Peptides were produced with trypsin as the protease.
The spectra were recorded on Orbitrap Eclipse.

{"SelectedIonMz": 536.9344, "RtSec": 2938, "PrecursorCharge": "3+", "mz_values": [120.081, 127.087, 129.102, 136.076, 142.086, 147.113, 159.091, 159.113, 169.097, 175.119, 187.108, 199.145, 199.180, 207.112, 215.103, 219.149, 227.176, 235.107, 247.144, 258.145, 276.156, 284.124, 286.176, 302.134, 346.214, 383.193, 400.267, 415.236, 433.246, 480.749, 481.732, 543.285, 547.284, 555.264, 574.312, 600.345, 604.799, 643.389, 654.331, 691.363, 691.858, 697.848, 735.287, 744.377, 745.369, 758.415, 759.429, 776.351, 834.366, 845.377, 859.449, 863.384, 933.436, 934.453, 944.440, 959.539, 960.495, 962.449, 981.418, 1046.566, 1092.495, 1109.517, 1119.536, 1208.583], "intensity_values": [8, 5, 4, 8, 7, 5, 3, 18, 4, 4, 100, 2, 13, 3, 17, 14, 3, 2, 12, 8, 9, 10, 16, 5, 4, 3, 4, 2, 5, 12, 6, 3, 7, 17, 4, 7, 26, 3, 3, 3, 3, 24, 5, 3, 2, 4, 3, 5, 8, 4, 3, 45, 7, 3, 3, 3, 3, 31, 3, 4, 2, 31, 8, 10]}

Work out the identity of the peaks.
120.08 is imm. F; 129.10 is y1-18; 147.11 is y1; 187.11 is a2; 199.15 is internal VV; 215.10 is b2; 219.15 is internal VF-28; 247.14 is internal VF; 258.15 is y2-18; 276.16 is y2; 284.12 is b3-18; 286.18 is internal VSV; 302.13 is b3; 346.21 is internal VVF; 383.19 is b4-18; 433.25 is internal SVVF; 481.73 is y8^2; 547.28 is y4; 555.26 is y9^2; 604.80 is y10^2; 654.33 is y11^2; 697.85 is y12^2; 776.35 is y6; 845.38 is y7-18; 863.38 is y7; 944.44 is y8-18; 962.45 is y8; 1092.50 is y9-17; 1109.52 is y9; 1208.58 is y10

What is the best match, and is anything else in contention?
DVSVVFVSNDRDEK (prob. 99%)

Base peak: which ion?
m/z 187.108 is assigned as a2, that is, the first 2 residues (DV), charge 1+, minus CO.

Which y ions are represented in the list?
y1, y2, y4, y6, y7, y8, y9, y10, y11 and y12.

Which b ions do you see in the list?
b2 and b3.

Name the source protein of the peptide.
Apicoplast-associated thioredoxin family protein Atrx1 (TGME49_312110, S8EUK3), residues 568 to 581.